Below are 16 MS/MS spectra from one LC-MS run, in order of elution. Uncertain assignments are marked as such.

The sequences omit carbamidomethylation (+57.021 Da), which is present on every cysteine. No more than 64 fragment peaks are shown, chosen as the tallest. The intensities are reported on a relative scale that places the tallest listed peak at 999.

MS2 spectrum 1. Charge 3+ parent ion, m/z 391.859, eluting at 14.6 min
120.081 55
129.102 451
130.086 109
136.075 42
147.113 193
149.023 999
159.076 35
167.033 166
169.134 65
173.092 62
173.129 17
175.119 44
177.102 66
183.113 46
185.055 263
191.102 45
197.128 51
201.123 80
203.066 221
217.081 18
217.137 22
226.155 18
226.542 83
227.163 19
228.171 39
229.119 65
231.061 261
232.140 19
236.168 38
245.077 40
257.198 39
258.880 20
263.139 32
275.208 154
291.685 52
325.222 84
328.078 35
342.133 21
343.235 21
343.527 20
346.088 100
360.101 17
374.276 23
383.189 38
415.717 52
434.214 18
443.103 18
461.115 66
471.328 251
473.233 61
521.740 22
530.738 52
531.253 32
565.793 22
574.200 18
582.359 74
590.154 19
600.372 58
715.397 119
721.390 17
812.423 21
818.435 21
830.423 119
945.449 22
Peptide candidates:
1) IDDDDEPVKK	secure
PTMs: none; Elemental formula: C49H80N12O21; Monoisotopic mass: 1172.5561 Da; Protein's organism: Fervidobacterium changbaicum
Interpreted peaks: 129.102 -> y1-18; 471.328 -> y4; 147.113 -> y1; 275.208 -> y2; 715.397 -> y6; 830.423 -> y7; 130.086 -> y1-17; 346.088 -> int DDD; 325.222 -> int PVK; 201.123 -> a2; 582.359 -> y5-18; 461.115 -> int DDDD; 229.119 -> b2; 473.233 -> y8(2+); 600.372 -> y5; 415.717 -> y7(2+); 291.685 -> y5-18(2+); 530.738 -> y9(2+); 257.198 -> y2-18; 236.168 -> y4(2+); 374.276 -> y3; 945.449 -> y8; 521.740 -> y9-18(2+); 812.423 -> y7-18; 574.200 -> b5; 360.101 -> int DDE

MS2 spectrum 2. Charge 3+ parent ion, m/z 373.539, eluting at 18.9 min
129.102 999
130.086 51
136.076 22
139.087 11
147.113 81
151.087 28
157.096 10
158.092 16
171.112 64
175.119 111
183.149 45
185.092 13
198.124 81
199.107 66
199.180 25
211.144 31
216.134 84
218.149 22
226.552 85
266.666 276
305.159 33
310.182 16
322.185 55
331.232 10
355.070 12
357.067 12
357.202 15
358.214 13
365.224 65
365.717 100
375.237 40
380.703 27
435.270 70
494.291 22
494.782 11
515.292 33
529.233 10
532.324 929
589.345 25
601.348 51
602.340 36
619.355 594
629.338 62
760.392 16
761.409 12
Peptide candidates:
1) MKVHEYLAK	probable
PTMs: none; Elemental formula: C51H83N13O13S; Monoisotopic mass: 1117.5954 Da; Protein's organism: Fervidobacterium changbaicum
Interpreted peaks: 129.102 -> y1-18; 147.113 -> y1; 130.086 -> y1-17; 380.703 -> y6(2+); 494.291 -> y4; 218.149 -> y2; 136.076 -> Y immonium; 760.392 -> y6; 331.232 -> y3

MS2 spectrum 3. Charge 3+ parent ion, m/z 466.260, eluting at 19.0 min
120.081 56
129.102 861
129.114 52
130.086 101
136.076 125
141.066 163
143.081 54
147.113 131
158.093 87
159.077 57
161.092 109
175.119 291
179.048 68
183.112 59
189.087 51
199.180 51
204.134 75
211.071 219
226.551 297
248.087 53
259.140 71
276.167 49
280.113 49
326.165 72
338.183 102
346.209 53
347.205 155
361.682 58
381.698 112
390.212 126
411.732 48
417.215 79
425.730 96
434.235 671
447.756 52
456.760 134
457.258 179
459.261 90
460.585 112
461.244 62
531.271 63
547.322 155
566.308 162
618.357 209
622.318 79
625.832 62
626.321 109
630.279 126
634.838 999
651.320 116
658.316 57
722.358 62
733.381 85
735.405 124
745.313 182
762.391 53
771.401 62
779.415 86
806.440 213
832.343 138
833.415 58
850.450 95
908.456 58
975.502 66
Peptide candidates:
1) KHRIEDALSATR	secure
PTMs: none; Elemental formula: C58H101N21O19; Monoisotopic mass: 1395.7583 Da; Protein's organism: Fervidobacterium changbaicum
Interpreted peaks: 634.838 -> y11(2+); 434.235 -> y4; 175.119 -> y1; 618.357 -> y6; 141.066 -> int SA-18; 566.308 -> y10(2+); 347.205 -> y3; 547.322 -> y5; 390.212 -> b6(2+); 381.698 -> b6-17(2+); 460.585 -> precursor-17(3+); 626.321 -> y11-17(2+); 425.730 -> b7(2+); 850.450 -> b7; 158.093 -> y1-17; 779.415 -> b6; 733.381 -> y7; 259.140 -> y2-17; 975.502 -> y9; 625.832 -> y11-18(2+); 159.077 -> int SA; 762.391 -> b6-17; 129.114 -> R immonium; 276.167 -> y2

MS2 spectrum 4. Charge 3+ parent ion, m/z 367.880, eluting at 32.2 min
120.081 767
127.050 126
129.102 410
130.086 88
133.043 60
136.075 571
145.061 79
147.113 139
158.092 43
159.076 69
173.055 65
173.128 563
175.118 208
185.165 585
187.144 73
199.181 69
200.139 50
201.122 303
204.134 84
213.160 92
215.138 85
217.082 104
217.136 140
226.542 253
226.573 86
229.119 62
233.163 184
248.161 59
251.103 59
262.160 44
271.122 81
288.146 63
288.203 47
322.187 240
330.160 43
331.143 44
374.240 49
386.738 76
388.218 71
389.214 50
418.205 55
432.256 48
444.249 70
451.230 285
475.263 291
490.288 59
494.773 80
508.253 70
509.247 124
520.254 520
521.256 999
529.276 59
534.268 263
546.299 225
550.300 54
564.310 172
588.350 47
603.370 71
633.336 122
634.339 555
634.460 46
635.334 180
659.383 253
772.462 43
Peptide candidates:
1) LTDILNERK	probable
PTMs: none; Elemental formula: C47H84N14O16; Monoisotopic mass: 1100.6190 Da; Protein's organism: Fervidobacterium changbaicum
Interpreted peaks: 129.102 -> y1-18; 659.383 -> y5; 546.299 -> y4; 147.113 -> y1; 130.086 -> y1-17; 215.138 -> b2; 494.773 -> y8(2+); 386.738 -> y6(2+); 187.144 -> a2; 444.249 -> y7(2+); 529.276 -> y4-17; 432.256 -> y3; 772.462 -> y6; 330.160 -> b3

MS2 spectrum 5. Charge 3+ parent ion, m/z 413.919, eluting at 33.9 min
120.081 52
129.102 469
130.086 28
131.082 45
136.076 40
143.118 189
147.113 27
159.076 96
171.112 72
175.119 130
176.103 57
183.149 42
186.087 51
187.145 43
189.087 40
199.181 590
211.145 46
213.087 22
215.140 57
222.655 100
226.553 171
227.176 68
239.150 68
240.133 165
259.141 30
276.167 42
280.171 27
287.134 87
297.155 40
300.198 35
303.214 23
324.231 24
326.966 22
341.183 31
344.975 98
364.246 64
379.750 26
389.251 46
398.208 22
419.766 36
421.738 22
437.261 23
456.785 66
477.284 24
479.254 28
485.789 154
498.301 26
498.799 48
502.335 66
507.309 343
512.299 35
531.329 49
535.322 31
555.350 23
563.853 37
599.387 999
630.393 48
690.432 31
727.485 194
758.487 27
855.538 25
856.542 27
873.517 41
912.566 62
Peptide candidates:
1) GIVPDKVLDRK	probable
PTMs: none; Elemental formula: C55H98N16O16; Monoisotopic mass: 1238.7347 Da; Protein's organism: Fervidobacterium changbaicum
Interpreted peaks: 129.102 -> y1-18; 143.118 -> a2; 485.789 -> y8(2+); 171.112 -> b2; 531.329 -> y4; 630.393 -> y5; 873.517 -> y7; 535.322 -> y9(2+); 130.086 -> y1-17; 758.487 -> y6; 147.113 -> y1; 379.750 -> y6(2+); 437.261 -> y7(2+); 303.214 -> y2

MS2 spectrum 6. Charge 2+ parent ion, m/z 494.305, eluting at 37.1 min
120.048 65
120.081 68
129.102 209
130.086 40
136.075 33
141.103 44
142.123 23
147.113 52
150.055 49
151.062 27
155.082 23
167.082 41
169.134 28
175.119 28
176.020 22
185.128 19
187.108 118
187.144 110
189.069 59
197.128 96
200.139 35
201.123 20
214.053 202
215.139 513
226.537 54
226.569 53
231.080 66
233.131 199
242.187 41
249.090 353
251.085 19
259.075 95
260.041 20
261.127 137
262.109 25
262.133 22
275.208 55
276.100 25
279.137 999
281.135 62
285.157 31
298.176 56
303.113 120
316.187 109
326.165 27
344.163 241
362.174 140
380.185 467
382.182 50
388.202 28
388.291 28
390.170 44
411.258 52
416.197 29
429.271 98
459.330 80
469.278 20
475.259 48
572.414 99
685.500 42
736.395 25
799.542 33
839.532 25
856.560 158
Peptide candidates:
1) MGNLIALKK	probable
PTMs: none; Elemental formula: C44H82N12O11S; Monoisotopic mass: 986.5947 Da; Protein's organism: Fervidobacterium changbaicum
Interpreted peaks: 129.102 -> y1-18; 856.560 -> y8; 303.113 -> b3; 572.414 -> y5; 459.330 -> y4; 189.069 -> b2; 275.208 -> y2; 147.113 -> y1; 685.500 -> y6; 130.086 -> y1-17; 799.542 -> y7; 416.197 -> b4; 388.291 -> y3; 388.202 -> a4; 839.532 -> y8-17

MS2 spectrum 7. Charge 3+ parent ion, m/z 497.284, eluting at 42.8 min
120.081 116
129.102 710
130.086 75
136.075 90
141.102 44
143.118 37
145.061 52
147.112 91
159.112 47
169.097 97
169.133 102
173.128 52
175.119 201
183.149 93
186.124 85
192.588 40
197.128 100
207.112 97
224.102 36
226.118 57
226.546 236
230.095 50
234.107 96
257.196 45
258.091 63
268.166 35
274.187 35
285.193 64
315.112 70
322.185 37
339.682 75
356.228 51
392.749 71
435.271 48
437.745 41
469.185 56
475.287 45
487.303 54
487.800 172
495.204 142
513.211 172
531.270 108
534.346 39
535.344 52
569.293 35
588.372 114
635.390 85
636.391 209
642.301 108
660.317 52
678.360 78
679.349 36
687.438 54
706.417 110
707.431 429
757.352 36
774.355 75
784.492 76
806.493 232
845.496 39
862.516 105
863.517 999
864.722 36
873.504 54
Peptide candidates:
1) [Gln->pyro-Glu]-QLDKTHPVLTQVK	probable
PTMs: cyclisation to pyroglutamate on the N-terminus; Elemental formula: C67H112N18O20; Monoisotopic mass: 1488.8300 Da; Protein's organism: Fervidobacterium changbaicum
Interpreted peaks: 129.102 -> y1-18; 588.372 -> y5; 197.128 -> a2; 207.112 -> b2-18; 147.112 -> y1; 784.492 -> y7; 130.086 -> y1-17; 392.749 -> y7(2+); 687.438 -> y6; 356.228 -> y3-18; 475.287 -> y4; 569.293 -> b5

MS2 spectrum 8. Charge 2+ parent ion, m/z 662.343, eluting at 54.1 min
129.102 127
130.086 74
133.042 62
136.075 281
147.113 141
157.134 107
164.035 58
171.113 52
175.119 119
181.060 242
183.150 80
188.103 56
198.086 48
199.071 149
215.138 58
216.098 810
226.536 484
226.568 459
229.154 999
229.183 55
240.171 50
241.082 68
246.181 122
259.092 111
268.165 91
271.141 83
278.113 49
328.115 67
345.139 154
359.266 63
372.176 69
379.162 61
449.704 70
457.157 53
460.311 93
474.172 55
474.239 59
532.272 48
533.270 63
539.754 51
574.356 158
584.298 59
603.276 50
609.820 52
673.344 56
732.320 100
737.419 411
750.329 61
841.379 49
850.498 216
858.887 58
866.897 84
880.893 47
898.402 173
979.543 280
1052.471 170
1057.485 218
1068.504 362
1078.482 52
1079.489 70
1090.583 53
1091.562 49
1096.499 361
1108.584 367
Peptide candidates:
1) SQEEIYNTIVK	secure
PTMs: none; Elemental formula: C58H94N14O21; Monoisotopic mass: 1322.6718 Da; Protein's organism: Fervidobacterium changbaicum
Interpreted peaks: 229.154 -> y2-17; 216.098 -> b2; 737.419 -> y6; 1108.584 -> y9; 136.075 -> Y immonium; 979.543 -> y8; 850.498 -> y7; 574.356 -> y5; 345.139 -> b3; 199.071 -> b2-17; 147.113 -> y1; 129.102 -> y1-18; 246.181 -> y2; 259.092 -> int EE; 732.320 -> b6-18; 460.311 -> y4; 130.086 -> y1-17; 372.176 -> int EEI; 241.082 -> int EE-18; 328.115 -> b3-17; 359.266 -> y3; 379.162 -> int YNT; 750.329 -> b6; 215.138 -> int TI; 188.103 -> a2; 457.157 -> b4-17; 1090.583 -> y9-18; 609.820 -> y10-18(2+); 1091.562 -> y9-17; 278.113 -> int YN; 198.086 -> b2-18

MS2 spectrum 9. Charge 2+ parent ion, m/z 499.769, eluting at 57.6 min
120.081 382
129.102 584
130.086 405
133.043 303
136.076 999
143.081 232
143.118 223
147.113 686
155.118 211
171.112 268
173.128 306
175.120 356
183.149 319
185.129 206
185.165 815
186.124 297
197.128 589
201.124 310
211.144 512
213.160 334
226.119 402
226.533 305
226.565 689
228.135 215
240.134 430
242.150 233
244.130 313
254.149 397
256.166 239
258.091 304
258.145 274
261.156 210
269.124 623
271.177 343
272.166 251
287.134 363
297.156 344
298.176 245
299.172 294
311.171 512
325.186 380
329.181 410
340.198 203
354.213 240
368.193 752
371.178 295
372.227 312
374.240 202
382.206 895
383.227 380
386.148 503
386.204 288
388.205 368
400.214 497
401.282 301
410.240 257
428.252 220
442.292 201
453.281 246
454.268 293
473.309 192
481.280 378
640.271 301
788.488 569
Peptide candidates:
1) [Gln->pyro-Glu]-QLYDHVLK	probable
PTMs: cyclisation to pyroglutamate on the N-terminus; Elemental formula: C47H71N11O13; Monoisotopic mass: 997.5233 Da; Protein's organism: Fervidobacterium changbaicum
Interpreted peaks: 136.076 -> Y immonium; 147.113 -> y1; 197.128 -> a2; 129.102 -> y1-18; 130.086 -> y1-17; 640.271 -> b5

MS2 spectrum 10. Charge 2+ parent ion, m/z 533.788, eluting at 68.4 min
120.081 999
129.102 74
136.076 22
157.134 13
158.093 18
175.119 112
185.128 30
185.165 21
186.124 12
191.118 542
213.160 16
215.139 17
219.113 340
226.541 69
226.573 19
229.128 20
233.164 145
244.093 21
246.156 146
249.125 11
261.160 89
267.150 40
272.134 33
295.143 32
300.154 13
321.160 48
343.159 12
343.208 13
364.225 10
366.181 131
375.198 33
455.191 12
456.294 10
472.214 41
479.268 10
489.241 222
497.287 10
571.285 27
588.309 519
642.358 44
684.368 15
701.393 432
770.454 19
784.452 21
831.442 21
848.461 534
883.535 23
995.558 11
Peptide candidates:
1) AFFLVNEAR	secure
PTMs: none; Elemental formula: C50H75N13O13; Monoisotopic mass: 1065.5607 Da; Protein's organism: Fervidobacterium changbaicum
Interpreted peaks: 120.081 -> F immonium; 191.118 -> a2; 848.461 -> y7; 588.309 -> y5; 701.393 -> y6; 219.113 -> b2; 489.241 -> y4; 246.156 -> y2; 233.164 -> int FL-28; 366.181 -> b3; 175.119 -> y1; 261.160 -> int FL; 472.214 -> y4-17; 267.150 -> int FF-28; 375.198 -> y3; 295.143 -> int FF; 571.285 -> y5-17; 244.093 -> int NE; 831.442 -> y7-17; 185.165 -> int LV-28; 229.128 -> y2-17; 158.093 -> y1-17; 213.160 -> int LV; 684.368 -> y6-17; 343.159 -> int VNE; 479.268 -> b4

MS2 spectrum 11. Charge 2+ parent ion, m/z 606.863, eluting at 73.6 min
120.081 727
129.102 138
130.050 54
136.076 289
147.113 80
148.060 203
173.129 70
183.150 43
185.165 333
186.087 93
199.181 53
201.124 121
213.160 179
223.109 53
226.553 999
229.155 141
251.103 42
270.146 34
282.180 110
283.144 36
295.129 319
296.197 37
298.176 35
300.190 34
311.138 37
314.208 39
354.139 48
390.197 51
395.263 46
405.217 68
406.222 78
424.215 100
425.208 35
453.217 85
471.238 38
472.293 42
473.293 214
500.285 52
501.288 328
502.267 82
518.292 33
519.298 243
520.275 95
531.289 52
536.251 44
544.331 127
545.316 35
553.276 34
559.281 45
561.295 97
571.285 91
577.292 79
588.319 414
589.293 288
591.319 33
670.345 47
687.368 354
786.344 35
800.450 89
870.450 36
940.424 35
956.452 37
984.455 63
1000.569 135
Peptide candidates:
1) VLSIIPSINEK	secure
PTMs: none; Elemental formula: C55H97N13O17; Monoisotopic mass: 1211.7125 Da; Protein's organism: Fervidobacterium changbaicum
Interpreted peaks: 687.368 -> y6; 185.165 -> a2; 213.160 -> b2; 129.102 -> y1-18; 1000.569 -> y9; 282.180 -> b3-18; 800.450 -> y7; 147.113 -> y1; 390.197 -> y3; 670.345 -> y6-17; 395.263 -> b4-18; 300.190 -> b3

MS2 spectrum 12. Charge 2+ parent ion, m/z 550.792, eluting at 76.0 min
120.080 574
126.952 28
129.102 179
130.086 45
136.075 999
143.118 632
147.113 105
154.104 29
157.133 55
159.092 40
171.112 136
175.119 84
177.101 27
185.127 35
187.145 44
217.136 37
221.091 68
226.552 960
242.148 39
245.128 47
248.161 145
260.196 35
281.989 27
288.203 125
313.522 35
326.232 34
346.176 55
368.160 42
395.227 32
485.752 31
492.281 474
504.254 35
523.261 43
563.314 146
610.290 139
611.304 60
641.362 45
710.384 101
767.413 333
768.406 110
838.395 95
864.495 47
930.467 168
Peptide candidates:
1) GIYGFAPFTK	secure
PTMs: none; Elemental formula: C55H77N11O13; Monoisotopic mass: 1099.5702 Da; Protein's organism: Fervidobacterium changbaicum
Interpreted peaks: 136.075 -> Y immonium; 143.118 -> a2; 120.080 -> F immonium; 492.281 -> y4; 767.413 -> y7; 129.102 -> y1-18; 930.467 -> y8; 563.314 -> y5; 248.161 -> y2; 171.112 -> b2; 147.113 -> y1; 710.384 -> y6; 221.091 -> int YG; 346.176 -> int PFT; 245.128 -> int PF; 130.086 -> y1-17; 368.160 -> int YGF; 395.227 -> y3

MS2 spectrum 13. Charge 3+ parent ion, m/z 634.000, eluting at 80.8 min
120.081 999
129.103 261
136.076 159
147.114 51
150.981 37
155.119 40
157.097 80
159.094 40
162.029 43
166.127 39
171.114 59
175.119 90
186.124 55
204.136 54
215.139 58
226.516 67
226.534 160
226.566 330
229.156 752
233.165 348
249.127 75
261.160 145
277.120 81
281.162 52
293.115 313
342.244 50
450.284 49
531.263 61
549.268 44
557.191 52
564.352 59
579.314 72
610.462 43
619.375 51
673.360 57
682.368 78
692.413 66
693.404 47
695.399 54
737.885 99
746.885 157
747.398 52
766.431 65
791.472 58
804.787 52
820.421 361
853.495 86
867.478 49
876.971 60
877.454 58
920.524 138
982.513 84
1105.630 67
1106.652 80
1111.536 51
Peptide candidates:
1) FLFEEEGKEVIEKFR	secure
PTMs: none; Elemental formula: C89H134N20O26; Monoisotopic mass: 1898.9778 Da; Protein's organism: Fervidobacterium changbaicum
Interpreted peaks: 120.081 -> F immonium; 820.421 -> y13(2+); 233.165 -> a2; 746.885 -> y12(2+); 261.160 -> b2; 920.524 -> y7; 737.885 -> y12-18(2+); 175.119 -> y1; 277.120 -> int FE; 682.368 -> y11(2+); 579.314 -> y4; 1105.630 -> y9; 692.413 -> y5; 876.971 -> y14(2+); 791.472 -> y6; 673.360 -> y11-18(2+); 186.124 -> int GK; 281.162 -> y4-18(2+); 450.284 -> y3

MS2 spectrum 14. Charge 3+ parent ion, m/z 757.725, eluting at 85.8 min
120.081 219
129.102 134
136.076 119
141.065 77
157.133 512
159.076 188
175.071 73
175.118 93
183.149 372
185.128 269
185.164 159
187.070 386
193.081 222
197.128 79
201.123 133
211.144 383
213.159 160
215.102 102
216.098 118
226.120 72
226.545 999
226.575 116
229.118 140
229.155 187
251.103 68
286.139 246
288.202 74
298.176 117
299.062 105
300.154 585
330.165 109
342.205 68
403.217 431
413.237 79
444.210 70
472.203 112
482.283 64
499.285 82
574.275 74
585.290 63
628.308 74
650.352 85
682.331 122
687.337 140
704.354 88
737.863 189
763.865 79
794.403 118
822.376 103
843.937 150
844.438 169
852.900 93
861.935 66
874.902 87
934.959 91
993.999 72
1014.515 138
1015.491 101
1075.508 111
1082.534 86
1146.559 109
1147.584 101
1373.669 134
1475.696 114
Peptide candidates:
1) GEVDAIVLTGGLAYDKEFM[Oxidation]VK	probable
PTMs: oxidation on M19; Elemental formula: C102H163N23O33S; Monoisotopic mass: 2270.1504 Da; Protein's organism: Fervidobacterium changbaicum
Interpreted peaks: 300.154 -> int DAI; 187.070 -> b2; 286.139 -> b3; 120.081 -> F immonium; 737.863 -> y13(2+); 159.076 -> a2; 229.155 -> y2-17; 844.438 -> y15(2+) 13C; 843.937 -> y15(2+); 687.337 -> y12(2+); 129.102 -> y1-18; 1373.669 -> y12; 136.076 -> Y immonium; 794.403 -> y14(2+); 216.098 -> int TGG; 472.203 -> b5; 1075.508 -> y8; 1146.559 -> y9; 444.210 -> a5; 585.290 -> b6

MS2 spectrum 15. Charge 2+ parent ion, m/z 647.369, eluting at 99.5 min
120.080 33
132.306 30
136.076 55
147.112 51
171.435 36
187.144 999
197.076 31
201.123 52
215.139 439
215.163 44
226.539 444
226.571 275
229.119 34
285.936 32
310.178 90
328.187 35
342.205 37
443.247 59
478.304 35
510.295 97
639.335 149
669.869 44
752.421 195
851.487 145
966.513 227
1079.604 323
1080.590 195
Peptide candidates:
1) TLLDVLESLYK	uncertain
2) TLIDVLESLYK	uncertain
I/L variants: identical fragment masses.
Interpreted peaks (best match): 187.144 -> a2; 215.139 -> b2; 1079.604 -> y9; 966.513 -> y8; 752.421 -> y6; 639.335 -> y5; 851.487 -> y7; 510.295 -> y4; 310.178 -> y2; 443.247 -> b4; 136.076 -> Y immonium; 201.123 -> int SL; 147.112 -> y1; 342.205 -> int LLD; 328.187 -> int LDV; 229.119 -> int LD

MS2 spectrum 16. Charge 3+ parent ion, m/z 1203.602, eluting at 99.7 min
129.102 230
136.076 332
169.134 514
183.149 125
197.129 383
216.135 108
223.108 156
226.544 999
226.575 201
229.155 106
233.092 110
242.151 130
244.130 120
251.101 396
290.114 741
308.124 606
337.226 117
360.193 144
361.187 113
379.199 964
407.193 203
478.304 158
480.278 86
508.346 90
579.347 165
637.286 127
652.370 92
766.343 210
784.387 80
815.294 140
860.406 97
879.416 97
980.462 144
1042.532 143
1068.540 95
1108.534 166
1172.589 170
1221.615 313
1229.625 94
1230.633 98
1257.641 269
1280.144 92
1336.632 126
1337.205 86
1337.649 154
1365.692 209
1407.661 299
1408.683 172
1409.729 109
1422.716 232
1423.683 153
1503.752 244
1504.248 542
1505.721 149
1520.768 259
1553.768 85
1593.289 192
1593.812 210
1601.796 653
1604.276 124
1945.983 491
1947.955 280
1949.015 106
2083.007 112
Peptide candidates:
1) YSGVPVYNGLTDLFHPTQVLADLQTIEEEFGR	secure
PTMs: none; Elemental formula: C164H246N40O52; Monoisotopic mass: 3607.7835 Da; Protein's organism: Fervidobacterium changbaicum
Interpreted peaks: 379.199 -> a4; 290.114 -> b3-18; 1601.796 -> y28(2+); 308.124 -> b3; 1504.248 -> y26(2+) 13C; 169.134 -> int VP-28; 1945.983 -> y17; 251.101 -> b2; 197.129 -> int VP; 136.076 -> Y immonium; 1221.615 -> y10; 1407.661 -> y12; 1520.768 -> y13; 1503.752 -> y26(2+); 766.343 -> y6; 1365.692 -> b25(2+); 407.193 -> b4; 1593.289 -> y28-17(2+); 1108.534 -> y9; 223.108 -> a2; 980.462 -> y8; 360.193 -> int PVY; 242.151 -> int LQ; 637.286 -> y5; 1336.632 -> y11; 244.130 -> int SGV; 2083.007 -> y18; 233.092 -> b2-18; 879.416 -> y7; 1229.625 -> y21(2+); 1280.144 -> y22(2+)

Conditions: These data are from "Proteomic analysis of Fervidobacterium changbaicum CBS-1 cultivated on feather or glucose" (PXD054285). organism=Fervidobacterium changbaicum. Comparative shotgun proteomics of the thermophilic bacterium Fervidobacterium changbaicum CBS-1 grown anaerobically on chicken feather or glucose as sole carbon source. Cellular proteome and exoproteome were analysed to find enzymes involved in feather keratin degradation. Sample details: strain: CBS-1; genome: CP026721. For digestion, trypsin was used. The mass spectrometer used for acquisition was Orbitrap Exploris 480.